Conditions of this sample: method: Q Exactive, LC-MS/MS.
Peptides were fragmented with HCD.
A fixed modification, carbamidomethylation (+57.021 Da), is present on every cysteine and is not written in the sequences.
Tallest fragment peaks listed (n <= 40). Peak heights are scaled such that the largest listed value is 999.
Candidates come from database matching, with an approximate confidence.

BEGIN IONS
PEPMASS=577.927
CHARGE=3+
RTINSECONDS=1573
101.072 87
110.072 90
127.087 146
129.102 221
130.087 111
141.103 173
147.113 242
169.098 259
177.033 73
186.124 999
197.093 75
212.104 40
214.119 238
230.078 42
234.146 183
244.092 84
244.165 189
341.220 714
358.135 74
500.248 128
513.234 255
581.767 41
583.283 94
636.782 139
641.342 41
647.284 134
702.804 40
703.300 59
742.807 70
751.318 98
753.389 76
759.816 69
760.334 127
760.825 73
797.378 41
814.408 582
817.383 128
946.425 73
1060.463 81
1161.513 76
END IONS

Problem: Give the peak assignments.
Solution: a2 = 186.124 | y1 = 147.113 | b2 = 214.119 | y1-H2O = 129.102 | y2 = 234.146 | y11-NH3++ = 636.782 | y5 = 647.284 | y7 = 817.383 | y4 = 500.248 | y1-NH3 = 130.087 | y13-NH3++ = 751.318 | y5-CH4SO = 583.283 | immonium H = 110.072 | immonium Q = 101.072 | internal DQ = 244.092 | y9 = 1060.463 | y7-CH4SO = 753.389 | y10 = 1161.513 | b2-NH3 = 197.093 | internal NDQ = 358.135 | y8 = 946.425 | y13++ = 759.816 | y12++ 13C = 703.300 | internal ND = 230.078 | y12++ = 702.804

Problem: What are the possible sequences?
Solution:
1. NVNDQTNEGIM(+15.99)HESK	99%

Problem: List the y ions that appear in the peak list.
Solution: y1, y2, y4, y5, y7, y8, y9, y10, y12 and y13.

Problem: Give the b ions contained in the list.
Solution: b2.

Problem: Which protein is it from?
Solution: Carbamoyl-phosphate synthase [ammonia], mitochondrial (CPS1, P31327), residues 355 to 369.

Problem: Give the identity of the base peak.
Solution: That peak, m/z 186.124, is a2: the first 2 residues (NV), charge 1+, minus CO.